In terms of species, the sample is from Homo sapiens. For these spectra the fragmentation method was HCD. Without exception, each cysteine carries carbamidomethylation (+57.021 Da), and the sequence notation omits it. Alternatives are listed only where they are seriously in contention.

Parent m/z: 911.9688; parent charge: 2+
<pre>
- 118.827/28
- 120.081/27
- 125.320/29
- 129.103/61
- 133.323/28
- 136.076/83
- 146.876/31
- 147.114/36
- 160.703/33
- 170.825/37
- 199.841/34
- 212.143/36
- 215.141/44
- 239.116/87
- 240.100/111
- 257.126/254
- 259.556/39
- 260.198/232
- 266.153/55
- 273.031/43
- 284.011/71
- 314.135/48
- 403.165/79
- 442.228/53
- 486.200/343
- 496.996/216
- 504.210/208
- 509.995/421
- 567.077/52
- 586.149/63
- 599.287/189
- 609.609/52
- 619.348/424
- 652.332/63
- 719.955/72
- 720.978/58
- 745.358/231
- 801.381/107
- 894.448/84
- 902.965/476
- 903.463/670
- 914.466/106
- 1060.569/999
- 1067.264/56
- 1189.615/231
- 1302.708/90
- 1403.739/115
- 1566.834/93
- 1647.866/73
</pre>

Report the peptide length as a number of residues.
The peptide is 15 residues long.

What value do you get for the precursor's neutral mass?
By the relation M = (m/z − 1.00728) × 2, M is 1821.923 Da.

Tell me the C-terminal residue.
Lysine, written K.

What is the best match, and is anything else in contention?
QQYTLEPSEKPFDLK
Confidence: near certain

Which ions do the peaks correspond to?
[(1060.569, "y9"), (903.463, "precursor-NH3²⁺"), (902.965, "precursor-H2O²⁺"), (619.348, "y5"), (257.126, "b2"), (260.198, "y2"), (745.358, "b6-H2O"), (1189.615, "y10"), (504.210, "b4-NH3"), (1403.739, "y12"), (240.100, "b2-NH3"), (1302.708, "y11"), (239.116, "b2-H2O"), (136.076, "Imm-Y"), (403.165, "b3-NH3"), (129.103, "y1-H2O"), (314.135, "internal-EPS"), (215.141, "internal-TL"), (147.114, "y1"), (120.081, "Imm-F")]

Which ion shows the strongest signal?
Assignment for m/z 1060.569: y9, i.e. the last 9 residues (PSEKPFDLK), charge 1+.